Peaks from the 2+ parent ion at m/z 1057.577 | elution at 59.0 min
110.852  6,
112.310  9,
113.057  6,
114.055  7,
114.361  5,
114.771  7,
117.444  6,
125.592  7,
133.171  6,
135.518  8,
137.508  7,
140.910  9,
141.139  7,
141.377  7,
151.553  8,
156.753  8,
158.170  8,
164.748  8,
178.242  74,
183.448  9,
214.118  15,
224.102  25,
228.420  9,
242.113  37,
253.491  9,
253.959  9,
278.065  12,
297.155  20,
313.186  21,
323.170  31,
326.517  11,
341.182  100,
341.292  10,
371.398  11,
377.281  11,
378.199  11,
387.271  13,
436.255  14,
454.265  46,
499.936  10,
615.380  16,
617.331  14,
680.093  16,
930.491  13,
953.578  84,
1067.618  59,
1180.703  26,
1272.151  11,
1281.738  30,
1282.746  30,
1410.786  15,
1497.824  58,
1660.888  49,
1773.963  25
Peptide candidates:
  (+26)-NTVLYSETINPQIVEVLR: 80%
Neutral mass: 2113.139 Da
Fragment annotation:
mz,ion
387.271,y3
615.380,y5
953.578,y8
1067.618,y9
1180.703,y10
1410.786,y12
1497.824,y13
1660.888,y14
1773.963,y15
242.113,b2
341.182,b3
454.265,b4
617.331,b5
224.102,b2-18
323.170,b3-18
436.255,b4-18
214.118,a2
313.186,a3

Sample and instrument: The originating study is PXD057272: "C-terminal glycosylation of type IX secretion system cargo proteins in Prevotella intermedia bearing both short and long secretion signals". The sample derives from Prevotella intermedia ATCC 25611 = DSM 20706. The sample: strain: ATCC 25611; medium: brain-heart infusion and tryptic soy broth with hemin, vitamin K and cysteine; time: 24 h growth. Proteolysis: trypsin. Fragmentation: HCD; instrument: Orbitrap Fusion Lumos.